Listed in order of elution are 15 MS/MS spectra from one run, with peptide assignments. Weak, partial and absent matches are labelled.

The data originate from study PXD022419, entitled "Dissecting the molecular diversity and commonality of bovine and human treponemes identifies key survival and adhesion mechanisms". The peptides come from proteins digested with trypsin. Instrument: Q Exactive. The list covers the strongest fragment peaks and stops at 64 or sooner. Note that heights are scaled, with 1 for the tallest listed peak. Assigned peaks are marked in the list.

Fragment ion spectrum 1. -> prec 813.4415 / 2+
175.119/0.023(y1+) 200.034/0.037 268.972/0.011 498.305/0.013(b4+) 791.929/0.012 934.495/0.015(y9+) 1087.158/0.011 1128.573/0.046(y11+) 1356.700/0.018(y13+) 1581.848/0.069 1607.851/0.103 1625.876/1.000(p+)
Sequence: IRVEGHANTTTGTLR
Confidence: 90%

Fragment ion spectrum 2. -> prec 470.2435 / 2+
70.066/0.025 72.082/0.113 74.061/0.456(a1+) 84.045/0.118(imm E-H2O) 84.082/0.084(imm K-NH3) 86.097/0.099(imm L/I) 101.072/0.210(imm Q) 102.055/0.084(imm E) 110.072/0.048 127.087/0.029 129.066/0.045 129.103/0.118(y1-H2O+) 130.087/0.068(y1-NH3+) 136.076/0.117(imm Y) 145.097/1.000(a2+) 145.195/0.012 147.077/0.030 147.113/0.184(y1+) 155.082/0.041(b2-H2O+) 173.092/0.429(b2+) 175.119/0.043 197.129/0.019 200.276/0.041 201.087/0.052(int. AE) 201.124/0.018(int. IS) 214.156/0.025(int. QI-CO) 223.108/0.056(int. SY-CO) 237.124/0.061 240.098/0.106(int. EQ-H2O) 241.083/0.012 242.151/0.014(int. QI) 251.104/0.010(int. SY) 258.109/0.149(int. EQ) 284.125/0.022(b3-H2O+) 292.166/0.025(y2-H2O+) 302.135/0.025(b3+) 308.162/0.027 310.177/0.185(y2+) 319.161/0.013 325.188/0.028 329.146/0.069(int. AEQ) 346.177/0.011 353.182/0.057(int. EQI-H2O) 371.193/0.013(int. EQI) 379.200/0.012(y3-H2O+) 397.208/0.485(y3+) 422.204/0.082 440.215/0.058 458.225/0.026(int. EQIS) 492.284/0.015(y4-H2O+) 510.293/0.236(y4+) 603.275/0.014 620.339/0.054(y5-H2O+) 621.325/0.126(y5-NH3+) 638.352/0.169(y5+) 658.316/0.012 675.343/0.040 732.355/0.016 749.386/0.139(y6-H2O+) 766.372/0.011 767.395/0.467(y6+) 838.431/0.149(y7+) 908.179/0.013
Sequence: TAEQISYK
Confidence: 99%

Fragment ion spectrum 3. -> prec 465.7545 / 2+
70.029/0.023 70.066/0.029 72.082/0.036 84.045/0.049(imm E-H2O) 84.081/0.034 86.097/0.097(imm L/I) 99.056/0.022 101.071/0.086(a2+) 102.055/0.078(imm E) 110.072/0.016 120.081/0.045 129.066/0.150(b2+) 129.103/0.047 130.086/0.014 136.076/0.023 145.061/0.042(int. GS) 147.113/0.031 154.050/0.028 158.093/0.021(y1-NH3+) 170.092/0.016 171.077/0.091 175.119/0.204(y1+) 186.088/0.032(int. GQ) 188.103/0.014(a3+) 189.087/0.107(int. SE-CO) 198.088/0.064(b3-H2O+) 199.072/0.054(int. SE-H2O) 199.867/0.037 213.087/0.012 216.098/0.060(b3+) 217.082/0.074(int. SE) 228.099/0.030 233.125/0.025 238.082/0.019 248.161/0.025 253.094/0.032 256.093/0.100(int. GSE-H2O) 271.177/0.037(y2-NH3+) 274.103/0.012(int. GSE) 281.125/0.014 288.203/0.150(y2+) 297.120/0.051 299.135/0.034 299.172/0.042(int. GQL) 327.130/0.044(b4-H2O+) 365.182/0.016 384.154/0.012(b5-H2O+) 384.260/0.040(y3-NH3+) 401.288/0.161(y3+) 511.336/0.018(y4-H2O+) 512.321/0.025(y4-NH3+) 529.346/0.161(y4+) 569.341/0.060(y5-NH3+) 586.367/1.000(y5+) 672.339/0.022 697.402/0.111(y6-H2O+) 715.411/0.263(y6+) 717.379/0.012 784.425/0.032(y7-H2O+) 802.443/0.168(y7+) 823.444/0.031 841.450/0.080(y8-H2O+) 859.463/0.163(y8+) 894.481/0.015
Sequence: AGSEGQLLR
Confidence: 99%

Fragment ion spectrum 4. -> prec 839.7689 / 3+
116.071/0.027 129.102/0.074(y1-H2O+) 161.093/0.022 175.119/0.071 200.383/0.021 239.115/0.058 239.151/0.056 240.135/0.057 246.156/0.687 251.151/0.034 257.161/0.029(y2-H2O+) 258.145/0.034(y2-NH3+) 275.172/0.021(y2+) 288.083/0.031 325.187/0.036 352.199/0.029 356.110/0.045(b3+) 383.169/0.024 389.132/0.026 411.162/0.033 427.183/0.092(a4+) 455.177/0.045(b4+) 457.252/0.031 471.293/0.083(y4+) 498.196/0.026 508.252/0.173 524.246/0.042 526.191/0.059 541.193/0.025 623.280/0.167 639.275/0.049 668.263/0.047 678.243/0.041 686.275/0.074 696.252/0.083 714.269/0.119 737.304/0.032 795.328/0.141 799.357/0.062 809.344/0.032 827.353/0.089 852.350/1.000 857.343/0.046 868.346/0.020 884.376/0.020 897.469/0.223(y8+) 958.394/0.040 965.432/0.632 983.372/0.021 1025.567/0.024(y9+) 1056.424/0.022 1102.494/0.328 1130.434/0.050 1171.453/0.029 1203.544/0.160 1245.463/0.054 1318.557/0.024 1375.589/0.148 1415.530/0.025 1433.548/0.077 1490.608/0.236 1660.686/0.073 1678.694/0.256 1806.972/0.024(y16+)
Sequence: [-17.0265]-QDEVQKPVQETVQKPAEEPVQK
Confidence: 90%

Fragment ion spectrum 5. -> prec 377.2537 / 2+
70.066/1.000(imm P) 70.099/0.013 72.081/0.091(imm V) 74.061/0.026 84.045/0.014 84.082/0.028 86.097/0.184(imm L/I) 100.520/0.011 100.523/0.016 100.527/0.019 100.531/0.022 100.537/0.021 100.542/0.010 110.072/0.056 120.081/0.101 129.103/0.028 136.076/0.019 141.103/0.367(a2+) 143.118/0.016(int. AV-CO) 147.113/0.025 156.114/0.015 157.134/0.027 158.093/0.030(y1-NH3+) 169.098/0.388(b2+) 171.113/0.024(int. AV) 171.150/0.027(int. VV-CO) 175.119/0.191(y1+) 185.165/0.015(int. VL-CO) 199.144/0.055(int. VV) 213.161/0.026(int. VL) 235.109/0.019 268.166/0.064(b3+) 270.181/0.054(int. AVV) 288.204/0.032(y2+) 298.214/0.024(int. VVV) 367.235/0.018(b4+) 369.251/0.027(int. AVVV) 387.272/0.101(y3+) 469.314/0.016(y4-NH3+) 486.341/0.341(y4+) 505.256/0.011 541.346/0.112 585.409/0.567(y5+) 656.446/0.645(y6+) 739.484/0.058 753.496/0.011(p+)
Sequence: PAVVVLR
Confidence: 90%
Alternatives: IGVPVRL, probability 5%
Another sequence also explains some of the peaks.

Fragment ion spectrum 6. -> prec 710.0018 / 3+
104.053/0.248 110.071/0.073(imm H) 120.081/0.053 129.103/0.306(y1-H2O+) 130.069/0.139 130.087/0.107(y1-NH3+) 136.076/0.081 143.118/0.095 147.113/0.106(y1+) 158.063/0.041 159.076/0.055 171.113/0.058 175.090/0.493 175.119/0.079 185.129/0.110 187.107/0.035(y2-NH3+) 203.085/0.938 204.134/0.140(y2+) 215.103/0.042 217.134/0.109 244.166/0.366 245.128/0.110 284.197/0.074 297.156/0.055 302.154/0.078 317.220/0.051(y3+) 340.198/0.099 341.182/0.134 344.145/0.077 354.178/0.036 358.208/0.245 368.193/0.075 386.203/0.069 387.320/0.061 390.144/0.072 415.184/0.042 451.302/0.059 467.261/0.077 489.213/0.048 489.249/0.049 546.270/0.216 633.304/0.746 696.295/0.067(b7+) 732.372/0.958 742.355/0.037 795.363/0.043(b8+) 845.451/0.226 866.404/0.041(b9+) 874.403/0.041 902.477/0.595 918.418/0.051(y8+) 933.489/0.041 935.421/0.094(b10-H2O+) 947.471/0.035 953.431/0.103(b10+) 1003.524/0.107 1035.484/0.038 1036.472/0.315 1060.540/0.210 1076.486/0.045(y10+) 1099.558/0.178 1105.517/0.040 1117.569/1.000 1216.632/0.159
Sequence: GSDEVAHVASVSANNDEEIGK
Confidence: 90%

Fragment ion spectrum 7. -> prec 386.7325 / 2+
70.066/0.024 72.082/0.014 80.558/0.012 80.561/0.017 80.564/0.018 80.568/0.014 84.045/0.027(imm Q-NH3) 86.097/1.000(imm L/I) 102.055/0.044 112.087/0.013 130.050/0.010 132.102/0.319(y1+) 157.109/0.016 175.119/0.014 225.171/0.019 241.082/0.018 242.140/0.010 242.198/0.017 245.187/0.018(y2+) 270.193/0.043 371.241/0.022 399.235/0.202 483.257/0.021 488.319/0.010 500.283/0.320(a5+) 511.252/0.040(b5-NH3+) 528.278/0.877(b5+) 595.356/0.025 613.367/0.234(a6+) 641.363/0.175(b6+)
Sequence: QALNTLI
Confidence: 35%

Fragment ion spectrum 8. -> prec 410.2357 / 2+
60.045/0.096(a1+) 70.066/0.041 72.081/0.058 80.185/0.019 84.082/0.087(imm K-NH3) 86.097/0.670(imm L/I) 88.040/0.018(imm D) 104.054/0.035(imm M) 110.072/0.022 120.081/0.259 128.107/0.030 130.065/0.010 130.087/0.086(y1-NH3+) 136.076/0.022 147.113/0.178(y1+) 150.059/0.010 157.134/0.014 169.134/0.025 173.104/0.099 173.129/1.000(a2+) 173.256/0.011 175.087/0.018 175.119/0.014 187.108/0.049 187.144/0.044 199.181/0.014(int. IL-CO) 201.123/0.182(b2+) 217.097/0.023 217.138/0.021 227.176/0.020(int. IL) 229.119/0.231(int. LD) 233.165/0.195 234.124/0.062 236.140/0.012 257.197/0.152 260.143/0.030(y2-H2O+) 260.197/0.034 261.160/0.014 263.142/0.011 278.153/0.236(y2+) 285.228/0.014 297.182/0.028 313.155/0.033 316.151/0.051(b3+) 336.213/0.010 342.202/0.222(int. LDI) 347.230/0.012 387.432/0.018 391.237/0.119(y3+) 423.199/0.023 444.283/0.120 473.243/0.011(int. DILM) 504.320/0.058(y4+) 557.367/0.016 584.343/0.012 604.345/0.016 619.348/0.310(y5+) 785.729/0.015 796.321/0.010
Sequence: SLDILMK
Confidence: 98%

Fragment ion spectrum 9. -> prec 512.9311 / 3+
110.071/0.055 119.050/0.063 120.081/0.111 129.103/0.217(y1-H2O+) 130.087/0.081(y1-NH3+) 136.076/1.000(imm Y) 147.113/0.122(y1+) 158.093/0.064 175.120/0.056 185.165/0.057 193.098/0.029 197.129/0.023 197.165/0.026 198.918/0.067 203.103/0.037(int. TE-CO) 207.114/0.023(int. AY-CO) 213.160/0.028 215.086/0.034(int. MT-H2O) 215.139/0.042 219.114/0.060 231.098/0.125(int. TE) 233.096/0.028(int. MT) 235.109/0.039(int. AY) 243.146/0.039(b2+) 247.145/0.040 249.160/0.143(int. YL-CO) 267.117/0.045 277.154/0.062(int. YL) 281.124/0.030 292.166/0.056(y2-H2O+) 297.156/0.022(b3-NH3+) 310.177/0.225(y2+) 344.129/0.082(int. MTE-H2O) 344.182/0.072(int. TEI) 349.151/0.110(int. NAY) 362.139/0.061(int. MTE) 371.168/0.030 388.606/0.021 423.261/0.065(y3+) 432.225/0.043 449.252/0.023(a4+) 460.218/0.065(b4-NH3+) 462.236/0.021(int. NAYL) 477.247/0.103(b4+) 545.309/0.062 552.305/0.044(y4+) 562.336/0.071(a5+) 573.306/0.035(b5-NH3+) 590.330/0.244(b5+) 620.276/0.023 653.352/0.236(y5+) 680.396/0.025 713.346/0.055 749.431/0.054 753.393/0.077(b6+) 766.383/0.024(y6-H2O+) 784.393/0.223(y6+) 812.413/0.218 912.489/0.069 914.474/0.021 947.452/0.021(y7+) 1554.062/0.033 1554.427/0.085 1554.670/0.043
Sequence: KNAYLYMTEIYK
Confidence: 99%

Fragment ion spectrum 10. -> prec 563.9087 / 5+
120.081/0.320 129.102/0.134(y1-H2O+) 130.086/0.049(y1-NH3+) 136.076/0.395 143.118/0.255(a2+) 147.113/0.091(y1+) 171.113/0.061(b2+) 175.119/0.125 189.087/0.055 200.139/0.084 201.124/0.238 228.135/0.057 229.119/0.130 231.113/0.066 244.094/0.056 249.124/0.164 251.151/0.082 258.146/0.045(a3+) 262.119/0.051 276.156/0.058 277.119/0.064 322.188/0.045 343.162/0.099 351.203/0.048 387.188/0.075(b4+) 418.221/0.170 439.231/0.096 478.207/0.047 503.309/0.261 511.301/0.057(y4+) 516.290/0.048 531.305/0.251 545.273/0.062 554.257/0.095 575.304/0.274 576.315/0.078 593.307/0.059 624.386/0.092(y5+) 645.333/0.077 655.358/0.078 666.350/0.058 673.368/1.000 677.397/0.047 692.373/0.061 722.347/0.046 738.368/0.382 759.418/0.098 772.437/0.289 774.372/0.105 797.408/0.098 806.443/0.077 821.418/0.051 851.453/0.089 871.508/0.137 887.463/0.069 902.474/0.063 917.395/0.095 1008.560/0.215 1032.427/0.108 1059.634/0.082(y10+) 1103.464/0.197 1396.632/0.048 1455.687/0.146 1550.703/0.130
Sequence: GIDTIVVDHHTPQETLPPAAVIINHK
Confidence: 60%
Apparently also in the isolation window: VENIDIHVVPPQGFK, charge 3, m/z 564.64; its peaks: b2+ 229.119, b3+ 343.162, y3+ 351.203, y5+ 576.315, y6+ 673.368, y7+ 772.437, b7+ 821.418, y8+ 871.508, y9+ 1008.560

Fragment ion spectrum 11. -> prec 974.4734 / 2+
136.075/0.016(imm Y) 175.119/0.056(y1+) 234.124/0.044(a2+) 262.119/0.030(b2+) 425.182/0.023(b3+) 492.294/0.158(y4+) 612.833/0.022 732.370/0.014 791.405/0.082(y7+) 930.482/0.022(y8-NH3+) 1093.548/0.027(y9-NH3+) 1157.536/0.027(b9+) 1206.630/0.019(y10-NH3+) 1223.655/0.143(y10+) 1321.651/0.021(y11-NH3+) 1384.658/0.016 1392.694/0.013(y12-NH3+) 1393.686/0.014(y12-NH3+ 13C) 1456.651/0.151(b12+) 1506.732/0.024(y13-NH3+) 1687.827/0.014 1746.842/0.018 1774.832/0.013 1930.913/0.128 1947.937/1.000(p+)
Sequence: NFYNADLYRPSDFAVR
Confidence: 90%

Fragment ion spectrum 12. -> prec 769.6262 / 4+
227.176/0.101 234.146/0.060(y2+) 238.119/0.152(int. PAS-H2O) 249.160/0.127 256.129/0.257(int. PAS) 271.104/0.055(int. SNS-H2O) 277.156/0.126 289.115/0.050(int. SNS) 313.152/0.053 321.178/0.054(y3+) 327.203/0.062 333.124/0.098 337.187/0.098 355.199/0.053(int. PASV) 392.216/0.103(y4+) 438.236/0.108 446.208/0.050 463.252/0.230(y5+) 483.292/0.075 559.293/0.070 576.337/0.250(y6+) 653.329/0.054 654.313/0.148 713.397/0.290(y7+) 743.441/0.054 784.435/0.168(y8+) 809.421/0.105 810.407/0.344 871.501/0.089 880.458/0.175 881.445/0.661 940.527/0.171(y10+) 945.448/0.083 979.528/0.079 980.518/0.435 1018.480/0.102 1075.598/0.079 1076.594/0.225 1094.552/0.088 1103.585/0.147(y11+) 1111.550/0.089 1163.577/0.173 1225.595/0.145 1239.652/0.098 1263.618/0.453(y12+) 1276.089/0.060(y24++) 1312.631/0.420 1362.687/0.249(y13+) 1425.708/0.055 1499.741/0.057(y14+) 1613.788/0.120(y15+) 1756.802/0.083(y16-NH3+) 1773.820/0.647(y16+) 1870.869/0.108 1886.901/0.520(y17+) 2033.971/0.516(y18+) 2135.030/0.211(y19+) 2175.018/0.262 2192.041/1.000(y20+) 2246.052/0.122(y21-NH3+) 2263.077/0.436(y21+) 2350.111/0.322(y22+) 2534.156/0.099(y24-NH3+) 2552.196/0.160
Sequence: GIPASVSNSAGTFIC[+57.0215]NHVC[+57.0215]YGVAHLAASSK
Confidence: 98%
Apparently also in the isolation window: LLSNMVAGVTNGFSK, charge 2, m/z 769.41; its peaks: b2+ 227.176, y4+ 438.236, b5+ 559.293, y6+ 653.329, y8+ 809.421, y9+ 880.458, y10+ 979.528

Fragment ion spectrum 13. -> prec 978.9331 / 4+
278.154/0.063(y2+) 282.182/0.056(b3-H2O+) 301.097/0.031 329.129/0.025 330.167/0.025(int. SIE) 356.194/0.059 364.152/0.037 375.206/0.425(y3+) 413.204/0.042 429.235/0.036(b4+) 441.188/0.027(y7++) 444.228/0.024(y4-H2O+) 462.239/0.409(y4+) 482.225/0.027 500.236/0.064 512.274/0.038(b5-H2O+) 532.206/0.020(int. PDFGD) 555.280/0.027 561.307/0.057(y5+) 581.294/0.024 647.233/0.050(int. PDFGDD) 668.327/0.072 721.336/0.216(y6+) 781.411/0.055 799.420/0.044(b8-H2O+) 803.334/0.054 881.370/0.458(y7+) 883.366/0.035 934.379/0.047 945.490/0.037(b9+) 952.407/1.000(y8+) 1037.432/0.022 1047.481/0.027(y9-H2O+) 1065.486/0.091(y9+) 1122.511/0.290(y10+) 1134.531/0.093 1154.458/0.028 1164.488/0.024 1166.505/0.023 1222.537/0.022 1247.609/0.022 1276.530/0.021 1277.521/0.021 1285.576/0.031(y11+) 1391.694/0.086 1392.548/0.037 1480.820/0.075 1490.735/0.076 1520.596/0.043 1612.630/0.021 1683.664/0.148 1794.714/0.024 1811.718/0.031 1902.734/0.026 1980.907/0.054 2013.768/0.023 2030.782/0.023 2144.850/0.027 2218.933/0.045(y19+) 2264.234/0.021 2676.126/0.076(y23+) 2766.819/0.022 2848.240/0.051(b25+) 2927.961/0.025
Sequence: VSIETSSIQYENDDLMRPDFGDDYGIAC[+57.0215]C[+57.0215]VSPMK
Confidence: 90%

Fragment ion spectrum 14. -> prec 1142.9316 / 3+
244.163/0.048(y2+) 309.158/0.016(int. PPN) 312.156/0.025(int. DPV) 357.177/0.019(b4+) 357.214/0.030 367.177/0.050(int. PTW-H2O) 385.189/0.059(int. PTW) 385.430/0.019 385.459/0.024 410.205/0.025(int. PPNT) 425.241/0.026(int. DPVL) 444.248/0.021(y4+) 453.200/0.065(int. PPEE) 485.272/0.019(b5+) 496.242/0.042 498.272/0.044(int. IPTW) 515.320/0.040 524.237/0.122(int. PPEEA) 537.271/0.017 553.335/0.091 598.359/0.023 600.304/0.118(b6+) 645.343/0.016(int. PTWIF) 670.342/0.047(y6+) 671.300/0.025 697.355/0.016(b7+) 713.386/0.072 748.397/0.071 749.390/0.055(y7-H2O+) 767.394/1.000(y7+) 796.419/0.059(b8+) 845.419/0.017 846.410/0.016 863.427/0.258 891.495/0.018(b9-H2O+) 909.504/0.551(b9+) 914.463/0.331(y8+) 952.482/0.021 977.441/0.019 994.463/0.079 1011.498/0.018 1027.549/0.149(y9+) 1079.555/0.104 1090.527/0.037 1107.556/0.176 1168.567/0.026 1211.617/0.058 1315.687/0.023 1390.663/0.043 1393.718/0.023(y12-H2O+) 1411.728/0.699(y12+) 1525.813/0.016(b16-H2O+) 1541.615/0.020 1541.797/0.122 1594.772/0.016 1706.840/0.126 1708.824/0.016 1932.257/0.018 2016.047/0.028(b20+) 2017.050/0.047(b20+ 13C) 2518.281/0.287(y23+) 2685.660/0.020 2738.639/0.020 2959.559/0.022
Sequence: GGLEKDPVLPPNTGPALDMIPTWIFPPEEAPK
Confidence: 90%

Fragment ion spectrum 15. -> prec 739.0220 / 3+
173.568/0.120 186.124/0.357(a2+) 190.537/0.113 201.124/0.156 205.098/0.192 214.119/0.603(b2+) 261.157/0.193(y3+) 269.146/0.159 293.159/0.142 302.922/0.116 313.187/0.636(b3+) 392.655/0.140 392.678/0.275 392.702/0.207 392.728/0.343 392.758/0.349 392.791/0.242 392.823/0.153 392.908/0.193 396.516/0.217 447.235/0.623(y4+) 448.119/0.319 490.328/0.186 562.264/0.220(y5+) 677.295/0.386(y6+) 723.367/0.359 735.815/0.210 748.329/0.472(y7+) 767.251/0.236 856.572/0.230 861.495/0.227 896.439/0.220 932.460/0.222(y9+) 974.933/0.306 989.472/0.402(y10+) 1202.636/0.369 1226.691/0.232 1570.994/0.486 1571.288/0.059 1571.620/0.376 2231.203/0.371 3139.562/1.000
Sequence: NVVLMSSNYAFGALADDWGGK
Confidence: 90%